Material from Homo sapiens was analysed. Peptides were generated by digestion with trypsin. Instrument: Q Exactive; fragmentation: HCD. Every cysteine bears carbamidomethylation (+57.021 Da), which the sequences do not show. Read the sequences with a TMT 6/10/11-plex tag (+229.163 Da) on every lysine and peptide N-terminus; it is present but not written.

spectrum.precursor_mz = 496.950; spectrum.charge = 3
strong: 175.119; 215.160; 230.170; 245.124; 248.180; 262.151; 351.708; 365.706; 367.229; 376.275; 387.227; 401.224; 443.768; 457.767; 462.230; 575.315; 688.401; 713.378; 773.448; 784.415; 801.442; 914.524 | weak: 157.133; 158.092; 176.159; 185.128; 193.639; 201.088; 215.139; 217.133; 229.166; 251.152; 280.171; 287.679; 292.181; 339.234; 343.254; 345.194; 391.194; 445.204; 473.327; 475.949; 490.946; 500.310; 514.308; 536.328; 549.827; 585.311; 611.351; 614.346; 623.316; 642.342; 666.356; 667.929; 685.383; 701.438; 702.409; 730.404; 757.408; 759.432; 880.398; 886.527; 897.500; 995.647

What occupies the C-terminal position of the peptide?
R (arginine).

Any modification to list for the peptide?
No modification to report.

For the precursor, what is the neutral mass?
Applying (m/z − 1.00728) × 3 yields 1487.828 Da.

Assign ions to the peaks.
175.119: y1 +R, 262.151: y2 +S, 391.194: y3 +E, 462.230: y4 +A, 575.315: y5 +L, 688.401: y6 +L, 759.432: y7 +A, 193.639: b1++ +R, 251.152: b2++ +D, 730.404: b5 +TGA, 365.706: b5++, 801.442: b6 +A, 401.224: b6++, 914.524: b7 +L, 457.767: b7++, 514.308: b8++ +L, 549.827: b9++ +A, 614.346: b10++ +E, 158.092: y1-NH3, 245.124: y2-NH3, 445.204: y4-NH3, 642.342: b4-NH3, 713.378: b5-NH3, 784.415: b6-NH3, 897.500: b7-NH3, 702.409: a5, 773.448: a6, 886.527: a7, 490.946: parent-H2O+++, 157.133: int(AL-CO), 185.128: int(AL), 201.088: int(AE), 230.170: whole tag

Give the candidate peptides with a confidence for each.
RDTGAALLAESR
Reliability: 0.99

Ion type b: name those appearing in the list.
b1, b2, b5, b6, b7, b8, b9 and b10.

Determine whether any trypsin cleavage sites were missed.
1, after R1.